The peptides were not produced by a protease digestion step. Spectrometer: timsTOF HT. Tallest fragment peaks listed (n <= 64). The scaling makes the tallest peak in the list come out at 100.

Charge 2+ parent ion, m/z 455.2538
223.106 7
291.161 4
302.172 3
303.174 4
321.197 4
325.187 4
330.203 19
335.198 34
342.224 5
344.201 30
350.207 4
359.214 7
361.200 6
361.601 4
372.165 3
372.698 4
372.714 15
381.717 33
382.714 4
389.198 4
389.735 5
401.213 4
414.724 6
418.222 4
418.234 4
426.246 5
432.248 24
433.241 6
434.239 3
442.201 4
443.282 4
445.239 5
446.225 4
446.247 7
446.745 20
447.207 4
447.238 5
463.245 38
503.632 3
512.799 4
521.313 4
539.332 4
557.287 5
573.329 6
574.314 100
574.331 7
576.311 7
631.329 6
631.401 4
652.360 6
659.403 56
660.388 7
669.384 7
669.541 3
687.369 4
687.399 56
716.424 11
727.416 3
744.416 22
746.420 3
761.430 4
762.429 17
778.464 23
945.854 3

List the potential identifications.
MTRGKIGF - 99%

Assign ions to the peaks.
574.314 [b(5)], 687.399 [b(6)], 659.403 [a(6)], 335.198 [b(6)-H2O++], 344.201 [b(6)++], 778.464 [y(7)], 744.416 [b(7)], 446.745 [precursor-NH3++], 372.714 [b(7)++], 716.424 [a(7)], 223.106 [y(2)], 446.247 [precursor-H2O++], 669.384 [b(6)-H2O], 660.388 [y(6)-NH3], 361.200 [a(3)], 557.287 [b(5)-NH3], 389.735 [y(7)++], 342.224 [int RGK], 389.198 [b(3)], 446.225 [b(4)], 521.313 [y(5)], 418.222 [a(4)], 761.430 [y(7)-NH3], 372.165 [b(3)-NH3]